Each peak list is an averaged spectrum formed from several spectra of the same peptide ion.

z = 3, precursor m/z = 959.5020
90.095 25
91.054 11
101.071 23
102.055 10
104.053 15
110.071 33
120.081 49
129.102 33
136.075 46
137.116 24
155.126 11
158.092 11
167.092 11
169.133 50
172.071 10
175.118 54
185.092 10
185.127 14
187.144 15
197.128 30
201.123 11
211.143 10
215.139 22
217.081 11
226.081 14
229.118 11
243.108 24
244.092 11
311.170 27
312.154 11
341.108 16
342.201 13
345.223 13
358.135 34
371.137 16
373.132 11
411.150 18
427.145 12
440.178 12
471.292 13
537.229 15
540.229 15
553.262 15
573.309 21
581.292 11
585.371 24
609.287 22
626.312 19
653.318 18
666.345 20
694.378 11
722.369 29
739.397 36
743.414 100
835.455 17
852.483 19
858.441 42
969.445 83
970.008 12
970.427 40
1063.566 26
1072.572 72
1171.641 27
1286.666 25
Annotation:
y1	175.118
y3	345.223
y5	573.309
y7	743.414
y8	858.441
y10	1072.572
y11	1171.641
y12	1286.666
y1-17	158.092
PVN internal	311.170
DPV internal	312.154
ILD internal	342.201
NQD internal	358.135
PVNQDV internal	653.318
imm(Q)	101.071
imm(M)	104.053
Shortlist:
- M[Oxidation]K[Label:13C(6)15N(2)]DDAIIILDPVNQDVITDGLNNGIR: 0.90
Mods: oxidation on M1 and a heavy SILAC label on K2 | Formula: C116[13C]6H206N32[15N]2O43S | Cleavages seen: 8 of 25 | Protein's organism: Escherichia coli | Order not fixed by the main ion series: M1-Q14, I17-T18, G20-L21, G24-I25

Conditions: This sample is of Escherichia coli origin. The fragments were produced by HCD.